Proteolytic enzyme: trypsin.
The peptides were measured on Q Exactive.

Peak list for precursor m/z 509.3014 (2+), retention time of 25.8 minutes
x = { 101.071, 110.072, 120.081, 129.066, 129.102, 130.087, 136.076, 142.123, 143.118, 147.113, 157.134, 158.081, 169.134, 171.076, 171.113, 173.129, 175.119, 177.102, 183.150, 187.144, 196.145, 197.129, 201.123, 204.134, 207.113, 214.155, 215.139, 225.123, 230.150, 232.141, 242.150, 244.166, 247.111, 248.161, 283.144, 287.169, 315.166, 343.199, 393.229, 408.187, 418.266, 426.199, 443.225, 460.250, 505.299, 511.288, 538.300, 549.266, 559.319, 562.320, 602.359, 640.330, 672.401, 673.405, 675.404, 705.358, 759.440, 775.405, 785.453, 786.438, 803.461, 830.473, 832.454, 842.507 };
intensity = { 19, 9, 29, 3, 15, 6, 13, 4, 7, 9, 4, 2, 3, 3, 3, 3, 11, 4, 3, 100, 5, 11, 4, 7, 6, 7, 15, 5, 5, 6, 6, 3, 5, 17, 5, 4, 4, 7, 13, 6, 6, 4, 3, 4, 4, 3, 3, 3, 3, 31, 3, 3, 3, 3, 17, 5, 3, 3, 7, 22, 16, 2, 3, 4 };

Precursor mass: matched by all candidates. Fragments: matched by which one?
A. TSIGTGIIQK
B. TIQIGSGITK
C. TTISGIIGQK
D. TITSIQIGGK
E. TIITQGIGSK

Choose B, TIQIGSGITK.

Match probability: 99%
Fragment annotation:
101.071	imm(Q)
129.102	y1-H2O
130.087	y1-NH3
143.118	int IG-CO
147.113	y1
171.113	int IG
187.144	a2
197.129	b2-H2O
214.155	int IQ-CO
215.139	b2
230.150	y2-H2O
242.150	int IQ
248.161	y2
315.166	int IGSG
343.199	b3
393.229	y8-H2O²⁺
418.266	y4
505.299	y5
562.320	y6
640.330	b7-NH3
675.404	y7
785.453	y8-H2O
786.438	y8-NH3
803.461	y8